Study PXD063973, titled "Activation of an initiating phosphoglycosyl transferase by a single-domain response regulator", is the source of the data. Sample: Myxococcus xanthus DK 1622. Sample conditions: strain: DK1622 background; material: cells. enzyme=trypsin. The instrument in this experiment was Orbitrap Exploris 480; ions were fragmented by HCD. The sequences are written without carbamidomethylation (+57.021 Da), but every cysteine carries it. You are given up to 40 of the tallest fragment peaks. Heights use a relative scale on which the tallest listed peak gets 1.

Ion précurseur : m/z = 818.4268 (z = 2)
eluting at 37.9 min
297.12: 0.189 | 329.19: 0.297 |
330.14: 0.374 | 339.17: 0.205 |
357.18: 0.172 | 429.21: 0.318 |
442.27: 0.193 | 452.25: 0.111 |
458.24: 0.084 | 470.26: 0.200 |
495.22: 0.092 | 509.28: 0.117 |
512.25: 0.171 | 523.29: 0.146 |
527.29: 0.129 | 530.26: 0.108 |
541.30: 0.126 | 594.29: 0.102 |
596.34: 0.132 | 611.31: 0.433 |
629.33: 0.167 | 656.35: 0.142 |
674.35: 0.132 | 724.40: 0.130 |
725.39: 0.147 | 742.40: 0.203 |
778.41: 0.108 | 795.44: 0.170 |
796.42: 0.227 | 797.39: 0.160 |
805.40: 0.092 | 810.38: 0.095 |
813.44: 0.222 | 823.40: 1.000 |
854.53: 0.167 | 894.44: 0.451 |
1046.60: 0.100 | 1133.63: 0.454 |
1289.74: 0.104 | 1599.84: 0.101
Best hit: NSQVTVLAPTGTIGFM
Probability correct: 0.90
Alternatives: n/a
PTMs: none
Formula: C72H118N18O23S
Calculated mass: 1634.8338 Da
Precursor mass error: +3.2 ppm
Bonds covered: 7 of 15
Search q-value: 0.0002
Source protein: Vitamin B12-dependent ribonucleotide reductase (MXAN_2925, Q1D887)
Residues: 546-561
Species: Myxococcus xanthus
Precursor neutral mass: 1634.839 Da
Termini: one end was not made by the enzyme
Residues the ladder does not order: N1-Q3, P9-G14, F15-M16
Assignments:
297.12: y2+
823.40: y8+
894.44: y9+
330.14: b3+
429.21: b4+
530.26: b5+
629.33: b6+
742.40: b7+
813.44: b8+
805.40: y8-H2O+
512.25: b5-H2O+
611.31: b6-H2O+
724.40: b7-H2O+
725.39: b7-NH3+
795.44: b8-H2O+
796.42: b8-NH3+
357.18: internal-PTGT
470.26: internal-PTGTI
527.29: internal-PTGTIG